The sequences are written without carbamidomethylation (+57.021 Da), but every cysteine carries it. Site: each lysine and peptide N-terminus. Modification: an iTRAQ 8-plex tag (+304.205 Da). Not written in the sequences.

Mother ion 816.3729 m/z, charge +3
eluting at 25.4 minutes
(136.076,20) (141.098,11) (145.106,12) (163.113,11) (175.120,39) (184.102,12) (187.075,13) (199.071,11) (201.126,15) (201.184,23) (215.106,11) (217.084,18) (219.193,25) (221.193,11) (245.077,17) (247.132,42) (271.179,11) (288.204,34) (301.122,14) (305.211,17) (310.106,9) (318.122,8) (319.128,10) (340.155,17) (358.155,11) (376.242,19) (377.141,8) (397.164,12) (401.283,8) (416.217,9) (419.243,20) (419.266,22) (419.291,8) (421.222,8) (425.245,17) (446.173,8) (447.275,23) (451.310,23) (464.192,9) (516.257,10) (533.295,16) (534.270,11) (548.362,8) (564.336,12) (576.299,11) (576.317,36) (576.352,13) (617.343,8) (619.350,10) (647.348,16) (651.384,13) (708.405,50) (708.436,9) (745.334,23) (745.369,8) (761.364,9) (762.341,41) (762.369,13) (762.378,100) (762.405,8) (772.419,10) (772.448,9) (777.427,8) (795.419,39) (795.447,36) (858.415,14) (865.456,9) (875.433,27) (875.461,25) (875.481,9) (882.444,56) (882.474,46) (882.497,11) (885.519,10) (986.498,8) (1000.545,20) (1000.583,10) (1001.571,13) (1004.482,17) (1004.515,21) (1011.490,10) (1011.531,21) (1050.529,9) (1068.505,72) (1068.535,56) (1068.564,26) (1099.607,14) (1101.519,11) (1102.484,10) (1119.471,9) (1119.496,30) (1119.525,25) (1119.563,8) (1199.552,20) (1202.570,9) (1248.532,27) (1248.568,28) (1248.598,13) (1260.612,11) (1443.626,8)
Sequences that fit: {"NNNDLEDEMGESSGSYIIR": "99%"}
Modifications: only the fixed ones
Formula: C93[13C]7H159N28[15N]O40S
Error: -10.5 ppm
Matched intensity: 33%
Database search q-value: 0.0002
Annotation:
136.08  imm Y
175.12  y1+
271.18  y2-NH3+
288.20  y2+
305.21  tag ion
319.13  int SSGS
401.28  y3+
533.30  b2+
619.35  a3+
647.35  b3+
651.38  y5+
708.41  y6+
745.33  b4-NH3+
762.37  b4+
777.43  y7-H2O+
795.45  y7+
858.42  b5-NH3+
865.46  y8-NH3+
875.46  b5+
882.47  y8+
986.50  b6-H2O+
1004.48  b6+
1050.53  y10-H2O+
1068.54  y10+
1101.52  b7-H2O+
1102.48  b7-NH3+
1119.53  b7+
1199.55  y11+
1248.57  b8+
1443.63  y13+

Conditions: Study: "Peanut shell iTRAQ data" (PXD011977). The sample under study is from Arachis hypogaea. Conditions of this sample: run type: fraction series; material: shell; extract: high-pH reversed-phase peptide fraction; itraq channels: mixed treatment conditions. Digestion: trypsin. The instrument was TripleTOF 5600.